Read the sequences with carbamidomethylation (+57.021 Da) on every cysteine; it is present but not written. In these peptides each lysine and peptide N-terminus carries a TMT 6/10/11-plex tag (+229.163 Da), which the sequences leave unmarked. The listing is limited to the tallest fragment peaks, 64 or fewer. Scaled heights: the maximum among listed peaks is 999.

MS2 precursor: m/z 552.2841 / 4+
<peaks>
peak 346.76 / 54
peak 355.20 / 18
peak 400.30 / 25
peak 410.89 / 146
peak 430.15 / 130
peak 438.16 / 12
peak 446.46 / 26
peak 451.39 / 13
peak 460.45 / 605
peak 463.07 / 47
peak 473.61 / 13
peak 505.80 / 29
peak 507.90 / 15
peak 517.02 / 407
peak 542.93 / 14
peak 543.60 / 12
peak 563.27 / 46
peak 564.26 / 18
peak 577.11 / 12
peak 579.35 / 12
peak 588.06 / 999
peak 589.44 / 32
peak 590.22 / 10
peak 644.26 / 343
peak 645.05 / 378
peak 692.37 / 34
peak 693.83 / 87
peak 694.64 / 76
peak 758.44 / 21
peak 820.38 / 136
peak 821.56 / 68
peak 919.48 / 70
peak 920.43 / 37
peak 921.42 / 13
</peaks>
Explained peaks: b(2) 400.30, b(5)++ 410.89, y(11)+++ 430.15, b(6)++ 460.45, y(12)+++ 463.07, b(7)++ 517.02, b(3) 563.27, b(3) 13C 564.26, y(10)++ 588.06, y(11)++ 644.26, b(4) 692.37, y(12)++ 693.83, b(5) 820.38, b(5) 13C 821.56, b(6) 919.48, b(6) 13C 920.43
Peptide: AVYEQVLGNQHIM(+15.99)SSER
Estimated probability: 90%
Other candidates: none found
Bonds covered: 6 of 16
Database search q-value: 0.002
Protein: Phycobilisome linker polypeptide (cpcC, B1X535)
Position in protein: 37-53
Observed mass: 2205.107 Da
Residues whose order the peaks leave open: A1-V2, G8-R17

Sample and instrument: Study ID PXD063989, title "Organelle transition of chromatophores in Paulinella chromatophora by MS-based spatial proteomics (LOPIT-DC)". Taxonomy: Paulinella chromatophora. Recorded for this sample: material: cells; channels: 10 differential centrifugation fractions plus whole cell lysate. Digestion enzyme: trypsin. Acquired on Orbitrap Fusion Lumos with CID. Expect fragment mass errors of up to 0.5 m/z.